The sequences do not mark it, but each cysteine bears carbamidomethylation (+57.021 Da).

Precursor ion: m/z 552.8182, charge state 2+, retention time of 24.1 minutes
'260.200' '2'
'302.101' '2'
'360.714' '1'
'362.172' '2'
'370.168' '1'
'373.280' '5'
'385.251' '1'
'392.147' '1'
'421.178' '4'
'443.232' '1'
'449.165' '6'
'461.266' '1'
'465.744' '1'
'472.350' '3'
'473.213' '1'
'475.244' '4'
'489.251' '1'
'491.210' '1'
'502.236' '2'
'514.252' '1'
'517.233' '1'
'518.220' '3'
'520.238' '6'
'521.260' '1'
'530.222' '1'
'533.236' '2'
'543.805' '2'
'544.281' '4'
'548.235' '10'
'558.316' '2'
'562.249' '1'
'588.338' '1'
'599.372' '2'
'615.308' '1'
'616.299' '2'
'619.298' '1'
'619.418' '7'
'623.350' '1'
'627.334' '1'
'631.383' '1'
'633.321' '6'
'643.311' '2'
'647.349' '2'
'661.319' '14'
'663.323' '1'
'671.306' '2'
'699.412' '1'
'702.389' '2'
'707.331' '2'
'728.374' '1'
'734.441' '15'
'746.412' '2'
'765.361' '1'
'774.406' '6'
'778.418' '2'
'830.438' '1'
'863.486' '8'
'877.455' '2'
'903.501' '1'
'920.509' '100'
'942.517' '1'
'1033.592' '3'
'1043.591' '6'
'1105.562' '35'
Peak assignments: 260.200 y2 +LK, 373.280 y3 +L, 472.350 y4 +V, 619.418 y5 +F, 734.441 y6 +D, 863.486 y7 +E, 920.509 y8 +G, 1033.592 y9 +I, 362.172 int. DFV, 392.147 int. EDF, 449.165 int. GEDF, 491.210 int. EDFV
Candidate peptides:
#1 AIGEDFVLLK	confident
Elemental formula: C52H85N11O15; Monoisotopic mass: 1103.6227 Da; Error: -0.7 ppm; Matched intensity: 49%; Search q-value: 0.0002; Source protein: Misshapen-like kinase 1 (Mink1, Q9JM52); Residues whose order the peaks leave open: L9-K10

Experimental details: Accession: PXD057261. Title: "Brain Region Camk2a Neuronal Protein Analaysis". Species of origin: Mus musculus. Sample details: extract: BONCAT-labelled protein enrichment (DBCO beads). The enzyme used for digestion was trypsin. MS used: timsTOF Pro.